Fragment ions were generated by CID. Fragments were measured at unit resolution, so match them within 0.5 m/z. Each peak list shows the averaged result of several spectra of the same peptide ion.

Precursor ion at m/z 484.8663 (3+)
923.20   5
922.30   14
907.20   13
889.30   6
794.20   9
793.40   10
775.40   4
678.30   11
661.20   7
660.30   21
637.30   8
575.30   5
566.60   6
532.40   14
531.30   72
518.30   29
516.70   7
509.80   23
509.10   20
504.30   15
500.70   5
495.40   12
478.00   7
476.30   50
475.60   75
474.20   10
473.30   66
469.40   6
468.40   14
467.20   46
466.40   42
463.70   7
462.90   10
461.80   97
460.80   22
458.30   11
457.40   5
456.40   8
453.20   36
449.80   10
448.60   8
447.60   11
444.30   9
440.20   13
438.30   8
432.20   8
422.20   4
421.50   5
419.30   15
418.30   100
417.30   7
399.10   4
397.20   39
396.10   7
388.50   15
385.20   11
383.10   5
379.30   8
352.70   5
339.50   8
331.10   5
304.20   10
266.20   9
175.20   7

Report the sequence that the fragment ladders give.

The precursor sits at m/z 484.8663 with charge 3+, so the neutral mass is 1451.577 Da.

y series, reading in from the C-terminus, initial value water plus a proton (19.018):
y1 175.20: +156.18 = R
y2 304.20: +129.00 = E
y3 418.30: +114.10 = N
y4 531.30: +113.00 = L/I
y5 660.30: +129.00 = E
y6 775.40: +115.10 = D
y7 889.30: +113.90 = N
From the end of the y ladder to the whole peptide (MH+): 563.28 = an unread stretch

Reading from the N-terminal end, the b series starts at a proton (1.007):
b? 678.30: +677.29 = an unread stretch
b? 793.40: +115.10 = D
b? 922.30: +128.90 = E

These steps get as far as [563.28]NDELNER, leaving the gaps open. I and L are not distinguished.

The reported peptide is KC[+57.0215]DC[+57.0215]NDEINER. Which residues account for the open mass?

Gap 563.28 -> KC[+57.0215]DC[+57.0215] (563.183)
The peptide's calculated mass is 1451.577 Da.

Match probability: 0.99
Peaks accounted for: [(418.30, "y3"), (461.80, "b7(2+)"), (531.30, "y4"), (397.20, "b6(2+)"), (518.30, "b8(2+)"), (660.30, "y5"), (388.50, "y6(2+) or b6-H2O(2+)"), (419.30, "y3 M+1"), (922.30, "b7"), (532.40, "y4 M+1"), (678.30, "b5"), (304.20, "y2"), (793.40, "b6"), (266.20, "y4(2+)"), (339.50, "b5(2+)"), (379.30, "y6-H2O(2+)"), (175.20, "y1"), (661.20, "y5 M+1"), (889.30, "y7"), (575.30, "b9(2+)"), (923.20, "b7 M+1"), (775.40, "y6")]